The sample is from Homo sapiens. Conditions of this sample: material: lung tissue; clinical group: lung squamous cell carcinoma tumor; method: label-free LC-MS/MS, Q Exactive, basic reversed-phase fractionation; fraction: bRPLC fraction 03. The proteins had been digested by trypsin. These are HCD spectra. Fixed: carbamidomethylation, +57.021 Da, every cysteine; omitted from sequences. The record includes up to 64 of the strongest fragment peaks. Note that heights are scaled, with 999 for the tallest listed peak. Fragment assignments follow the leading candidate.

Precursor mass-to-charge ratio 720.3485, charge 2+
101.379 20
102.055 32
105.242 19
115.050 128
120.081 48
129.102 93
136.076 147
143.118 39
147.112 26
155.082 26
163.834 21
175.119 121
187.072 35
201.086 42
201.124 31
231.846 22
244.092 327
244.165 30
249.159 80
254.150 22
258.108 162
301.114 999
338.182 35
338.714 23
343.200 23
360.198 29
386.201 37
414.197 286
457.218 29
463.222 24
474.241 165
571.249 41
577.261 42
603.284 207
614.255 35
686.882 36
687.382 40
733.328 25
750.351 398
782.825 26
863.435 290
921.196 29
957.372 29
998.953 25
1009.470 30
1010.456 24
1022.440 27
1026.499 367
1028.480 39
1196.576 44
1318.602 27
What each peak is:
m/z 175.119: y1
m/z 360.198: y3
m/z 474.241: y4
m/z 603.284: y5
m/z 750.351: y6
m/z 863.435: y7
m/z 1026.499: y8
m/z 115.050: b1
m/z 244.092: b2
m/z 301.114: b3
m/z 414.197: b4
m/z 577.261: b5
m/z 457.218: y4-NH3
m/z 733.328: y6-NH3
m/z 1009.470: y8-NH3
m/z 386.201: a4
m/z 187.072: int EG
m/z 102.055: imm. E
m/z 120.081: imm. F
m/z 136.076: imm. Y
Shortlist: {"[Carbamyl]-AEGLYLFENGQR": 0.99}
Mods: carbamylation on the N-terminus
Monoisotopic mass: 1438.6841 Da
Explained intensity: 76%
Backbone bonds with an ion: 10 of 11
Protein: C-type lectin domain family 11 member A (CLEC11A, Q9Y240)
Protein positions: 247-258
Organism: Homo sapiens
Observed mass: 1438.682 Da
Residues whose order the peaks leave open: G10-Q11